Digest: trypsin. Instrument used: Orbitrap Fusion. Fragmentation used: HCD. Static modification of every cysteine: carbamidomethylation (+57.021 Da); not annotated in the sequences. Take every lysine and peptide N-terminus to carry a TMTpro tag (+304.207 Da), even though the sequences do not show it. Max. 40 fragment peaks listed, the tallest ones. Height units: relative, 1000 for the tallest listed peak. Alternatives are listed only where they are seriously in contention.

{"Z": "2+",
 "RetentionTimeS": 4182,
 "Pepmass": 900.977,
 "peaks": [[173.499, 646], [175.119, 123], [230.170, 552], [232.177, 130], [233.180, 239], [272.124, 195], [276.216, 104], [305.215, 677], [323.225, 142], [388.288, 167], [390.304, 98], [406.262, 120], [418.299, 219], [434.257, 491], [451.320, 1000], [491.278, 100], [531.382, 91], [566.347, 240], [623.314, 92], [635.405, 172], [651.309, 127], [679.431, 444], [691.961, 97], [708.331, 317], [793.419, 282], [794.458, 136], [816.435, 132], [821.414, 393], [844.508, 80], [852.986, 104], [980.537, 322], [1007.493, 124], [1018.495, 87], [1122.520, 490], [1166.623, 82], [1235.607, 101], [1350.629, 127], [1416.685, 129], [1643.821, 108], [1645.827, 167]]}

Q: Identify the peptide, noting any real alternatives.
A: EGCGIWDIDK
ID confidence: 99%

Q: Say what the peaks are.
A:
intact tag	305.215
a1	406.262
b1	434.257
y1	451.320
b2	491.278
y2	566.347
a3	623.314
b3	651.309
y3	679.431
b4	708.331
a5	793.419
y4	794.458
b5	821.414
y5	980.537
b6	1007.493
b7	1122.520
b8	1235.607
b9	1350.629

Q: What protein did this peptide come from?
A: Spectrin, beta, non-erythrocytic 4 (Sptbn4, A0A0G2K677), residues 441 to 450.